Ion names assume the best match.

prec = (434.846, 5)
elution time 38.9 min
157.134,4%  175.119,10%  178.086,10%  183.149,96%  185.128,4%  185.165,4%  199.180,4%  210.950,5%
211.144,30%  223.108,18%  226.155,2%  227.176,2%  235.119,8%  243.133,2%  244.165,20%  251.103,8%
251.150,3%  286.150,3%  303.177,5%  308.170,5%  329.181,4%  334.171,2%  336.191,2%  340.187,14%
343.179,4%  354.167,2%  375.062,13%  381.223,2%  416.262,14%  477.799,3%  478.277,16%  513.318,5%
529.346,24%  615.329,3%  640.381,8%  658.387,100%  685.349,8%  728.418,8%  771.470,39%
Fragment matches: y2 +PK at 244.17; y3 +H at 381.22; y4 +P at 478.28; y5 +H at 615.33; y5++ at 308.17; y6 +L at 728.42; y8++ +LI at 477.80; y9++ +A at 513.32; b2 +YS at 251.10; y2-H2O at 226.16; a2 at 223.11
Sequence: YSPGKTETAPIALILHPHPK, highly likely
PTMs: none | Molecular formula: C101H160N26O27 | Monoisotopic mass: 2169.1946 Da | Bond coverage: 8 of 19 | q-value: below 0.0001 | From protein: Alpha/beta hydrolase family protein (CCNA_01943, A0A0H3C8L2) | Protein's organism: Caulobacter vibrioides | Residues whose order the peaks leave open: Y1-S2, P3-I11, P19-K20

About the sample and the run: Biological source: Caulobacter vibrioides. Experimental condition: strain: NA1000 derivative; material: cells; extract: anti-FLAG co-immunoprecipitation after formaldehyde crosslinking. Digestion protease: trypsin. Data were collected with HCD fragmentation on Q Exactive Plus.